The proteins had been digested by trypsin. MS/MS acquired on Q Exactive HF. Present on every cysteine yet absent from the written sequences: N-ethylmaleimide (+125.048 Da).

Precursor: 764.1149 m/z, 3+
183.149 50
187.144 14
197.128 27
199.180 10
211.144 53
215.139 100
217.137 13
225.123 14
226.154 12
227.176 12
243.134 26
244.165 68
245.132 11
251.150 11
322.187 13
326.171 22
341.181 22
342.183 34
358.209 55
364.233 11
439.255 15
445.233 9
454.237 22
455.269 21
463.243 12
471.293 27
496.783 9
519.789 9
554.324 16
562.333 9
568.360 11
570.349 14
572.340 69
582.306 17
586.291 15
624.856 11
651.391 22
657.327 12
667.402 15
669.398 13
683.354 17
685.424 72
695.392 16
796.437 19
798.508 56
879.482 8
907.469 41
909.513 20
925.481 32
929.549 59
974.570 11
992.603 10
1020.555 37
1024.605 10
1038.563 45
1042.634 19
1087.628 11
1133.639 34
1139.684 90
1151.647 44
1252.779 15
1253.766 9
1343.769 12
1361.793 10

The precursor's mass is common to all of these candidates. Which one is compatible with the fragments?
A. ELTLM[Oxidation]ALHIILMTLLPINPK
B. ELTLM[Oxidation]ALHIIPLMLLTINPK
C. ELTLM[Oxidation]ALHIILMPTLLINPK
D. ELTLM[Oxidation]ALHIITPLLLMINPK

Which one? B, ELTLM[Oxidation]ALHIIPLMLLTINPK. Tally of matched b and y ions: 13 for A, 20 for B, 14 for C and 13 for D.

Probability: 0.99
Peak labels: 215.139 (a2+); 1139.684 (y10+); 685.424 (y6+); 572.340 (y5+); 244.165 (y2+); 929.549 (y8+); 798.508 (y7+); 358.209 (y3+); 211.144 (IP internal); 183.149 (IP-CO internal); 1038.563 (b9+); 1151.647 (b10+); 907.469 (b8-H2O+); 1020.555 (b9-H2O+); 1133.639 (b10-H2O+); 342.183 (PLM internal); 925.481 (b8+); 471.293 (y4+); 243.134 (b2+); 326.171 (b3-H2O+); 341.181 (y3-NH3+); 454.237 (b8-H2O++); 455.269 (IPLM internal); 1042.634 (y9+); 554.324 (y5-H2O+); 1252.779 (y11+); 439.255 (b4-H2O+); 586.291 (b5-H2O+); 570.349 (y10++); 225.123 (b2-H2O+); 669.398 (PLMLLT internal); 217.137 (LM-CO internal); 322.187 (ALH internal); 463.243 (b8++); 657.327 (b6-H2O+); 226.154 (y2-H2O+); 1343.769 (b12-H2O+); 227.176 (II internal); 251.150 (LH internal); 364.233 (LHI internal); 974.570 (b9-CH4SO+); 245.132 (LM internal); 624.856 (b11++); 992.603 (y18-CH4SO++); 199.180 (II-CO internal); 1024.605 (y18++); 1361.793 (b12+); 519.789 (b9++)